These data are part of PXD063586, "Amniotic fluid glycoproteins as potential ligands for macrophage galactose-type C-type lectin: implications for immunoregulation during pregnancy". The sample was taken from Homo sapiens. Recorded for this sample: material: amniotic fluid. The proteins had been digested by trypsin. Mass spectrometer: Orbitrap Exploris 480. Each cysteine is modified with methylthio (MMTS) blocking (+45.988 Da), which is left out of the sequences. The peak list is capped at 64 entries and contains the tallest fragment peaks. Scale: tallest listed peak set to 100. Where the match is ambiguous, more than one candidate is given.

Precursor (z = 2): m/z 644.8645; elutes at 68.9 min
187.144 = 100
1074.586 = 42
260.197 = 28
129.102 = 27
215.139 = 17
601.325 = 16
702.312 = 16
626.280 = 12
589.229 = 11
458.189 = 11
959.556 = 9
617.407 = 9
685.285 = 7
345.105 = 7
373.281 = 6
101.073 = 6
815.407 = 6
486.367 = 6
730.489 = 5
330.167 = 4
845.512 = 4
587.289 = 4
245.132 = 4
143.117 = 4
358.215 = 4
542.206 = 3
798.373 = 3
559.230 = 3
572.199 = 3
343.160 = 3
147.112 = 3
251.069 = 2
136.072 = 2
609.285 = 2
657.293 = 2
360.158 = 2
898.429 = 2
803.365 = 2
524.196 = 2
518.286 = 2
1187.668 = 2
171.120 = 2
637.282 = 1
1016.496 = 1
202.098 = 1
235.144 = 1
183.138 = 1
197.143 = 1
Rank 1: LTDNRLQSTLK
Reliability: probable
Elemental formula: C54H97N17O19
Calculated mass: 1287.7147 Da
From protein: CD109 antigen (CD109, Q6YHK3)
Organism: Homo sapiens
Cleavage: one end was not made by the enzyme
Explained peaks: 187.144 a2, 1074.586 y9, 260.197 y2, 129.102 y1-H2O, 215.139 b2, 959.556 y8, 330.167 b3, 845.512 y7, 147.112 y1